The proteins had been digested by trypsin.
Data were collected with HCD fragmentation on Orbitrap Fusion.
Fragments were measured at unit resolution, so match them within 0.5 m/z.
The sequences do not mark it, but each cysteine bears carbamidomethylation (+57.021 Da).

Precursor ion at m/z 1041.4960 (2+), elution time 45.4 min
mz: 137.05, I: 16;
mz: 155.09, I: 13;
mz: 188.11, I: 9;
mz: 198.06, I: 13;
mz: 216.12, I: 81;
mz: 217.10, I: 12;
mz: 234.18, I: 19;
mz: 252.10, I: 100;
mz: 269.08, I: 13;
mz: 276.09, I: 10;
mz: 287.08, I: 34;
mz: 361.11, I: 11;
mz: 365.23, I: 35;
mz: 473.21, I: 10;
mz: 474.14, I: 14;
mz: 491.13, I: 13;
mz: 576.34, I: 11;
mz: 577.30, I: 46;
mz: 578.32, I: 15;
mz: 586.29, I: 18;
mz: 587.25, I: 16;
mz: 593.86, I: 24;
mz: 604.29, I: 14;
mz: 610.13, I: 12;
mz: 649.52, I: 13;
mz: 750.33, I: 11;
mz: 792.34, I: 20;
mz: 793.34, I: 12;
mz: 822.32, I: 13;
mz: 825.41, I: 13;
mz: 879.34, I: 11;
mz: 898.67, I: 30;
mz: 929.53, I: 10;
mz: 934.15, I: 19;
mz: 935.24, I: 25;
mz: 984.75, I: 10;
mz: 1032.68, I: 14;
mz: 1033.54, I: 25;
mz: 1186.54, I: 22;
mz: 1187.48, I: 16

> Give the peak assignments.
137.05 y1-H2O, 155.09 y1, 188.11 a2, 198.06 b2-H2O, 216.12 b2, 234.18 y2-H2O, 252.10 y2, 269.08 b3-H2O, 287.08 b3, 365.23 y3, 473.21 b5-H2O, 474.14 b5-NH3, 491.13 b5, 576.34 a6, 577.30 y5, 578.32 y5 isotope, 586.29 b6-H2O, 593.86 y11^2, 604.29 b6, 750.33 b7-NH3, 792.34 y8, 793.34 y8 isotope, 879.34 b8-NH3, 898.67 y16^2, 929.53 y9, 934.15 y17^2, 1032.68 precursor-H2O^2, 1186.54 y11, 1187.48 y11 isotope

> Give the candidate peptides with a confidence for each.
NTAFGLYEPCHGSAPDLPK[Label:13C(6)15N(2)] (prob. 0.99)

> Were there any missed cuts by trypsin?
It has none.

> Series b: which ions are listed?
b2, b3, b5 and b6.